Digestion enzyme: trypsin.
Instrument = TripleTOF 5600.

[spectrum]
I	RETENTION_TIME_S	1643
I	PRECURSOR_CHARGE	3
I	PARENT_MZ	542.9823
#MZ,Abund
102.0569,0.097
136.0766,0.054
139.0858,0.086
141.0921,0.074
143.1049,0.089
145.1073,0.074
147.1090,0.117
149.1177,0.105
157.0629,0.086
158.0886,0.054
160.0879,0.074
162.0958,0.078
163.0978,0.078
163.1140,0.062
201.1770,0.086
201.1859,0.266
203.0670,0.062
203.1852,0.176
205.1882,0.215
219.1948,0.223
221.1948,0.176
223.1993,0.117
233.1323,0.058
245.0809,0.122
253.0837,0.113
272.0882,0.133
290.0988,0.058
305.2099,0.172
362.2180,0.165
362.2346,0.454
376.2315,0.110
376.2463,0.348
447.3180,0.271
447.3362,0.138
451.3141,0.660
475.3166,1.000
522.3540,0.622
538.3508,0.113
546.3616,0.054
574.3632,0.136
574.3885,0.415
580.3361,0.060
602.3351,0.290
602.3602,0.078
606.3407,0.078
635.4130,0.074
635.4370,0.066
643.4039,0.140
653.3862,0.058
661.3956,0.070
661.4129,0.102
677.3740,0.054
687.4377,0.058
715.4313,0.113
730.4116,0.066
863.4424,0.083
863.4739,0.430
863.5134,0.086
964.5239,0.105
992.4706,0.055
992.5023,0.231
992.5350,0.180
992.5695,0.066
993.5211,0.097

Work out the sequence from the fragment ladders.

For the precursor at m/z 542.9823 in charge state 3+, the neutral mass is 1625.925 Da.

Reading the y ions from the C-terminus, with water plus a proton (19.018) as the start:
y1 451.3141: +432.2963 = K(+304.21)
y2 522.3540: +71.0399 = A
y3 635.4370: +113.0830 = L/I
From the last y ion up to MH+: 991.50 = a gap that this step does not resolve

b fragments, read from the N-terminus, starting with one proton (1.007):
b1 362.2346: +361.2273 = G with the terminal +304.21
b2 475.3166: +113.0820 = L/I
b3 574.3885: +99.0719 = V
b4 661.4129: +87.0244 = S
b6 863.4739: +202.0610 = a gap that may be A + M, or D + S (this step gives no order)
b7 992.5350: +129.0611 = E
The gap from the last b ion to the whole peptide (MH+, less water) is 616.39, which corresponds to a gap that this step does not resolve

Partial sequence: (+304.21)-GLVS[202.0610]ELAK(+304.21). Each L may be isoleucine.

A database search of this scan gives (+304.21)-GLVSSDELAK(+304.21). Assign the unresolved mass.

SD weighs 202.059, for the gap of 202.0610.
Peptide mass: 1625.945 Da (calculated).

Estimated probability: 99%
Labelled peaks: 451.3141 = y1 | 522.3540 = y2 | 635.4370 = y3 | 362.2346 = b1 | 475.3166 = b2 | 574.3885 = b3 | 661.4129 = b4 | 863.4739 = b6 | 992.5350 = b7 | 643.4039 = b4-H2O | 447.3180 = a2 | 964.5239 = a7 | 203.0670 = int(SD) | 272.0882 = int(SSD-H2O) | 290.0988 = int(SSD) | 305.2099 = whole tag